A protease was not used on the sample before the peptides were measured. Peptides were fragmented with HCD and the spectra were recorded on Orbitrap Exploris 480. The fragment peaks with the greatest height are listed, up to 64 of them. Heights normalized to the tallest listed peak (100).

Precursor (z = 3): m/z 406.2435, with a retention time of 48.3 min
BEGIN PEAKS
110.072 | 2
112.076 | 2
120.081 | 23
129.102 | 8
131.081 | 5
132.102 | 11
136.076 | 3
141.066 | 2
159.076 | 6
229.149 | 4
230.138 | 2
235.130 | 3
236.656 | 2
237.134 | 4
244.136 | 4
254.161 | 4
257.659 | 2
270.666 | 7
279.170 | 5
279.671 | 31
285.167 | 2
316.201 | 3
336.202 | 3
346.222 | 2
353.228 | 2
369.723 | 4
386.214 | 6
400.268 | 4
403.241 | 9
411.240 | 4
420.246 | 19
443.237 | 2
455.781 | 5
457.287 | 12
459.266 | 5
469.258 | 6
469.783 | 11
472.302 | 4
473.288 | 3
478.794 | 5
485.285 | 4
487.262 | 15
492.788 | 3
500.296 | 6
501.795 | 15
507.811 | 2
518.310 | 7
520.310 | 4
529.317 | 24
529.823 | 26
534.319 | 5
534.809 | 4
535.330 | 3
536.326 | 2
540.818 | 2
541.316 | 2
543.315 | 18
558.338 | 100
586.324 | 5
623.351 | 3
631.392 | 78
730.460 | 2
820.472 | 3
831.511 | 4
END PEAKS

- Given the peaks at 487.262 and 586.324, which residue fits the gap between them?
  Difference 99.062, in line with valine (V) (residue mass 99.068).

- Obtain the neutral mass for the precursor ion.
  Mass (neutral) 1215.709 Da, computed as (m/z − 1.00728) × 3.

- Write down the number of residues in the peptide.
  The peptide is 11 residues long.

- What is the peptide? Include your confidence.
  TGARTVPRVFI
Reliability: confident, 99%

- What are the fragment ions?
  120.081 Imm-F; 131.081 a2; 132.102 y1; 141.066 b2-H2O; 159.076 b2; 235.130 b5-H2O(2+); 244.136 b5(2+); 254.161 internal-PR; 279.170 y2; 285.167 internal-GAR; 316.201 y5(2+); 353.228 internal-VPR; 386.214 b4; 411.240 b8-H2O(2+); 420.246 b8(2+); 459.266 a5; 469.258 b5-H2O; 469.783 b9(2+); 487.262 b5; 500.296 internal-PRVF; 529.823 y9(2+); 534.809 b10-NH3(2+); 543.315 b10(2+); 558.338 y10(2+); 586.324 b6; 631.392 y5; 730.460 y6; 831.511 y7